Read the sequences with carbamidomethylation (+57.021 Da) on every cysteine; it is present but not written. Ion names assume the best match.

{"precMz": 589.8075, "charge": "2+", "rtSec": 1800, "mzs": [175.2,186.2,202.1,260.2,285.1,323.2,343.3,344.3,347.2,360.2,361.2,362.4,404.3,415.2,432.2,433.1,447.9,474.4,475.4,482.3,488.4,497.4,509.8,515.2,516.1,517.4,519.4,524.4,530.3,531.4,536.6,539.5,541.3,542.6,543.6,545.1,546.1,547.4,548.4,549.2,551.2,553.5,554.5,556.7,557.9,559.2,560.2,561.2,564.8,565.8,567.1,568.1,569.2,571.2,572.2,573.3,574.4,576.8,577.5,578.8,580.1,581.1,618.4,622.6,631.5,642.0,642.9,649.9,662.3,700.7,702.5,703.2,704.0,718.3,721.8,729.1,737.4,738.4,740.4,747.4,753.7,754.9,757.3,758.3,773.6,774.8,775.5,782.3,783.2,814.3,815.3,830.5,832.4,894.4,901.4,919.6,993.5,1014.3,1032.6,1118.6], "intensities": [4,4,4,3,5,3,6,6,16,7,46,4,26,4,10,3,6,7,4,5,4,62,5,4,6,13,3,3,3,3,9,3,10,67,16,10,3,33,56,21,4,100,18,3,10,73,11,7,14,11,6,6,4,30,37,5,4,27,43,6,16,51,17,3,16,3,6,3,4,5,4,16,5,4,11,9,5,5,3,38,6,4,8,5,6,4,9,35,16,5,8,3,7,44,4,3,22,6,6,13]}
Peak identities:
* 260.2 = y2
* 347.2 = y3
* 404.3 = y4
* 517.4 = y5
* 618.4 = y6
* 747.4 = y7
* 894.4 = y8
* 993.5 = y9
* 497.4 = y9^2
* 186.2 = b2
* 285.1 = b3
* 432.2 = b4
* 662.3 = b6
* 775.5 = b7
* 832.4 = b8
* 919.6 = b9
* 1032.6 = b10
* 415.2 = b4-NH3
* 757.3 = b7-H2O
* 814.3 = b8-H2O
* 815.3 = b8-NH3
* 901.4 = b9-H2O
* 581.1 = parent-H2O^2
* 433.1 = b4 isotope
Proposed peptides:
* ANVM(+15.99)ETLGSIK | 0.99
Mods: oxidation on M4 | Formula: C49H87N13O18S | Theoretical neutral mass: 1177.6013 Da | Bond coverage: 9 of 10 | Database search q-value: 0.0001 | Observed mass: 1177.600 Da

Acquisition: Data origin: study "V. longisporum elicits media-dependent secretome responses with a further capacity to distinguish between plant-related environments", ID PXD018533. Taxon: Verticillium longisporum. Sample conditions: strain: Vl43; material: culture supernatant (exoproteome); medium: simulated xylem medium; time: 4 days in test medium after 4 days pre-culture. The protease used was trypsin. How were the spectra acquired? On LTQ Orbitrap Velos, using CID. Fragment m/z values are accurate only to about 0.5.